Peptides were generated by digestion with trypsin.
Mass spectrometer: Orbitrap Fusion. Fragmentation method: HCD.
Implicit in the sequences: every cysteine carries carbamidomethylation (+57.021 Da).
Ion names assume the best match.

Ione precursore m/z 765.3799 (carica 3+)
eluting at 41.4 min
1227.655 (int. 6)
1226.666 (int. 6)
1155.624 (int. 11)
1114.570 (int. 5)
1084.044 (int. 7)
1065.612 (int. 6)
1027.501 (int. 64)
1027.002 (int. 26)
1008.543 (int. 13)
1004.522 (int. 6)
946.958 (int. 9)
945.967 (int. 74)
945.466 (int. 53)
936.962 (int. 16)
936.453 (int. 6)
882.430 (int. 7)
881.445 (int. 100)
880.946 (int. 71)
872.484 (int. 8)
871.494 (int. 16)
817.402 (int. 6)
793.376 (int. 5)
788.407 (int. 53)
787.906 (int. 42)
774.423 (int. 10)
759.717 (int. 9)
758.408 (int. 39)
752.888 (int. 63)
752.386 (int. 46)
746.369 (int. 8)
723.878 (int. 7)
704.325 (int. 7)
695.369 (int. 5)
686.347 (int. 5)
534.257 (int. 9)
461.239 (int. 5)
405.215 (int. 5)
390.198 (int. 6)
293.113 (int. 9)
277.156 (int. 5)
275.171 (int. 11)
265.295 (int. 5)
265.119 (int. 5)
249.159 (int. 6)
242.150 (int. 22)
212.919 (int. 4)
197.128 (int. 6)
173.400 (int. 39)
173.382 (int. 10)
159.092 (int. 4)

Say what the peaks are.
159.092: W immonium
242.150: b3
249.159: internal LY-CO
265.119: internal YE-CO
275.171: y3
277.156: internal LY
293.113: internal YE
390.198: y4
405.215: b4
461.239: y5
534.257: b5
695.369: y13²⁺
723.878: y14²⁺
752.386: y15²⁺
752.888: y15²⁺+i
758.408: y8
759.717: parent-NH3³⁺
787.906: y16²⁺
788.407: y16²⁺+i
817.402: b15²⁺
871.494: y9
880.946: y17²⁺
881.445: y17²⁺+i
936.453: y18-H2O²⁺
936.962: y18-NH3²⁺
945.466: y18²⁺
945.967: y18²⁺+i
1008.543: y10
1027.002: y19²⁺
1155.624: y11
1226.666: y12

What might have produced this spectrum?
GALYEWAGGYAFHLPTVADAGK - very strong

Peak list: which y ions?
y3, y4, y5, y8, y9, y10, y11, y12, y13, y14, y15, y16, y17, y18 and y19.